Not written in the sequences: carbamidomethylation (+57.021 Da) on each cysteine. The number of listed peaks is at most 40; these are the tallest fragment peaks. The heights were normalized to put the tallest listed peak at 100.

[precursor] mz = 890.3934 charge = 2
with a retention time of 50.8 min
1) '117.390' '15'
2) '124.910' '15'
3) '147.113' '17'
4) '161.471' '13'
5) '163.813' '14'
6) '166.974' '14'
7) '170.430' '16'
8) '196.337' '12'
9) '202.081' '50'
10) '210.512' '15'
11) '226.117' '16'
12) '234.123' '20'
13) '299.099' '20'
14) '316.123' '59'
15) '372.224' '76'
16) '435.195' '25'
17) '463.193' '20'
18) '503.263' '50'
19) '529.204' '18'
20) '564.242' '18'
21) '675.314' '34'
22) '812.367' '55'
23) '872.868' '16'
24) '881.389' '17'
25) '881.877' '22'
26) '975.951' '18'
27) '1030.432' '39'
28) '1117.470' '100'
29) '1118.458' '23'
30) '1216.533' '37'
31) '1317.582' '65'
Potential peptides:
#1 SNNFTVSSMHGDMPQK, very high, 99%
Mods: none
Elemental formula: C73H114N22O26S2
Precursor mass error: +0.4 ppm
Cleavages seen: 11 of 15
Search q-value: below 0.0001
Protein's organism: Marchantia polymorpha
Precursor neutral mass: 1778.772 Da
What each peak is: y10 at 1117.47 | y3 at 372.22 | y12 at 1317.58 | b3 at 316.12 | y7 at 812.37 | y4 at 503.26 | b2 at 202.08 | y9 at 1030.43 | y11 at 1216.53 | y6 at 675.31 | a4 at 435.20 | p-NH3²⁺ at 881.88 | b4 at 463.19 | b3-NH3 at 299.10 | b5 at 564.24 | p-H2O²⁺ at 881.39 | y1 at 147.11 | int PQ at 226.12

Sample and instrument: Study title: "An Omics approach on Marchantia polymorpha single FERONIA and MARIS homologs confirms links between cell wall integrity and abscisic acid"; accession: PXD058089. Sample origin: Marchantia polymorpha. Proteolytic enzyme: trypsin. Fragmentation by HCD; spectra measured on Q Exactive Plus.